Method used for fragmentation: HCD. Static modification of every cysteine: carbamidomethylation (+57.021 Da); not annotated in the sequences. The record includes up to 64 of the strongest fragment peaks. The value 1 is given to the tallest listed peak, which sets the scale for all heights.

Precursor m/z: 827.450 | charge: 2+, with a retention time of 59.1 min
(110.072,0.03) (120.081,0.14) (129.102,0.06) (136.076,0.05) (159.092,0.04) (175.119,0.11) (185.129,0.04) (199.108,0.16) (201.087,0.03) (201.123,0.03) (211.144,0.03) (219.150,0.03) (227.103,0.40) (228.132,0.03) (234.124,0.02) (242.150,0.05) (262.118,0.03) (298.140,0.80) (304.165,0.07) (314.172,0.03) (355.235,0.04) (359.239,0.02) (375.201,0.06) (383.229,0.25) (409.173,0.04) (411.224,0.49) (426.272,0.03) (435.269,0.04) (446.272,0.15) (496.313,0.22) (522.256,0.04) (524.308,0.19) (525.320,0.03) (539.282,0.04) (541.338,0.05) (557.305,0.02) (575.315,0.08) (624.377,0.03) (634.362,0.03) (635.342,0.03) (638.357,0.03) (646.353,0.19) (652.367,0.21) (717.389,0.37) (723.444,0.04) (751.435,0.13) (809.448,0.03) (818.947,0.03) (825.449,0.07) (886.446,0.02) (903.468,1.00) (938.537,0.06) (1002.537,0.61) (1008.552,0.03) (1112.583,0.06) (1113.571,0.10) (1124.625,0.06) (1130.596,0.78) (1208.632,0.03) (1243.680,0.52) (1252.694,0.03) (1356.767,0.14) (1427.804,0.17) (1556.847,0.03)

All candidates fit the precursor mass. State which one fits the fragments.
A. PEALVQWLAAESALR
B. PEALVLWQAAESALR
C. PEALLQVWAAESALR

C: PEALLQVWAAESALR. Matches (b and y ions) = 16 for A, 16 for B and 21 for C.

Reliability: 0.99
Annotation:
* 175.119 = y1
* 359.239 = y3
* 446.272 = y4
* 575.315 = y5
* 646.353 = y6
* 717.389 = y7
* 903.468 = y8
* 1002.537 = y9
* 1130.596 = y10
* 1243.680 = y11
* 1356.767 = y12
* 1427.804 = y13
* 1556.847 = y14
* 227.103 = b2
* 298.140 = b3
* 411.224 = b4
* 524.308 = b5
* 652.367 = b6
* 751.435 = b7
* 1008.552 = b9
* 1208.632 = b11
* 557.305 = y5-H2O
* 886.446 = y8-NH3
* 1112.583 = y10-H2O
* 1113.571 = y10-NH3
* 634.362 = b6-H2O
* 635.342 = b6-NH3
* 199.108 = a2
* 383.229 = a4
* 496.313 = a5
* 723.444 = a7
* 185.129 = AL internal
* 201.087 = EA internal
* 242.150 = LQ internal
* 314.172 = EAL internal
* 355.235 = LLQ internal
* 426.272 = ALLQ internal
* 159.092 = immonium W